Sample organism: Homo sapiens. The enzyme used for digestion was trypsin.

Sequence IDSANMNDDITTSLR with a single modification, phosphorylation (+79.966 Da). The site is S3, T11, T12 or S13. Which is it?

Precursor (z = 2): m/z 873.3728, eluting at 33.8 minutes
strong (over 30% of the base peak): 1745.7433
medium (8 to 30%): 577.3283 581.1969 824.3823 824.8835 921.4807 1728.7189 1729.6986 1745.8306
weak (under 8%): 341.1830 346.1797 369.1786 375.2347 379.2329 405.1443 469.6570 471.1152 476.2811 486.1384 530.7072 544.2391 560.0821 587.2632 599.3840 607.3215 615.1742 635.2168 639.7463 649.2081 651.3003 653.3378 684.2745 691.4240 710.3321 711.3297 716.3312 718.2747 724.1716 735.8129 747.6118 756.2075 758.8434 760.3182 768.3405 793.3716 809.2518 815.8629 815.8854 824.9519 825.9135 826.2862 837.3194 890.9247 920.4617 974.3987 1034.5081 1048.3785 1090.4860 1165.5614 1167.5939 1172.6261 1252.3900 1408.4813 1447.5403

Ion evidence (y5 at 577.3283, b5 at 581.1969 and y9 at 1034.5081) fits S3, not T11. Putting the modification on S3 matches y5 at 577.3283, b5 at 581.1969 and y9 at 1034.5081; putting it on T12 does not. Fits S3, not S13: y5 at 577.3283, b5 at 581.1969 and y9 at 1034.5081. Position of the modification: S3. Written out: IDS(ph)ANMNDDITTSLR.

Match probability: 0.99
Assigned peaks:
b4-H3PO4	369.18
y3	375.23
y4	476.28
y5	577.33
b5	581.20
y13-H3PO4 2+	710.33
b7-NH3	809.25
p-H3PO4 2+	824.38
p-H3PO4 2+ isotope	824.88
b7	826.29
y8	920.46
y9	1034.51
y10	1165.56
p	1745.74